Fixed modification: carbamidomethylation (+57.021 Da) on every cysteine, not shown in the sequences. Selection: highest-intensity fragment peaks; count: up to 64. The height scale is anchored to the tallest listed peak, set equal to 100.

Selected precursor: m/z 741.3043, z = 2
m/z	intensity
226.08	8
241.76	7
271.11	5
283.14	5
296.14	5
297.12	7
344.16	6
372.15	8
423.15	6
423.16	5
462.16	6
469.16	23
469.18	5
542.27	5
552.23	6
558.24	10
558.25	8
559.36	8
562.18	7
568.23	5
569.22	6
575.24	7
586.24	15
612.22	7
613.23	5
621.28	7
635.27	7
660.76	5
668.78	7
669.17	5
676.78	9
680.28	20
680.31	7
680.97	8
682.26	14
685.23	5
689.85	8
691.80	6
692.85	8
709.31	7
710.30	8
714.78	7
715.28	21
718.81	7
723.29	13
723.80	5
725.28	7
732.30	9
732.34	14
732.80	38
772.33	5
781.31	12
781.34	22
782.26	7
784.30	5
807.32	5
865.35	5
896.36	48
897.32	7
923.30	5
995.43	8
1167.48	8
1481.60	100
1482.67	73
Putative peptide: ENAGDVDTQEM[Oxidation]EK
Est. probability: 99%
Formula: C57H92N16O28S; Bonds covered: 8 of 12; Neutral mass: 1480.594 Da; Residues whose order the peaks leave open: N2-A3, E10-K13
Fragment annotation:
226.08	8	b2-H2O
241.76	7	unassigned
271.11	5	unassigned
283.14	5	unassigned
296.14	5	unassigned
297.12	7	b3-H2O
344.16	6	unassigned
372.15	8	b4
423.15	6	unassigned
423.16	5	unassigned
462.16	6	unassigned
469.16	23	b5-H2O
469.18	5	unassigned
542.27	5	unassigned
552.23	6	y4
558.24	10	unassigned
558.25	8	a6
559.36	8	unassigned
562.18	7	unassigned
568.23	5	b6-H2O
569.22	6	b6-NH3
575.24	7	y10-H2O 2+
586.24	15	b6
612.22	7	unassigned
613.23	5	unassigned
621.28	7	unassigned
635.27	7	unassigned
660.76	5	unassigned
668.78	7	unassigned
669.17	5	unassigned
676.78	9	y12 2+
680.28	20	y5
680.31	7	unassigned
680.97	8	unassigned
682.26	14	unassigned
685.23	5	unassigned
689.85	8	unassigned
691.80	6	unassigned
692.85	8	unassigned
709.31	7	prec-CH4SO 2+
710.30	8	unassigned
714.78	7	unassigned
715.28	21	unassigned
718.81	7	unassigned
723.29	13	unassigned
723.80	5	unassigned
725.28	7	unassigned
732.30	9	prec-H2O 2+
732.34	14	unassigned
732.80	38	prec-NH3 2+
772.33	5	unassigned
781.31	12	unassigned
781.34	22	y6
782.26	7	unassigned
784.30	5	b8-H2O
807.32	5	unassigned
865.35	5	unassigned
896.36	48	y7
897.32	7	unassigned
923.30	5	unassigned
995.43	8	y8
1167.48	8	y10
1481.60	100	prec
1482.67	73	unassigned

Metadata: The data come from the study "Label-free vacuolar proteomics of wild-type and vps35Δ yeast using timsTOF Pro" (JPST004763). Organism: Saccharomyces cerevisiae. Sample details: strain: BY4741; material: isolated vacuoles; genotype: vps35 deletion; time: stationary phase. For digestion, trypsin was used. Mass spectrometer: timsTOF Pro.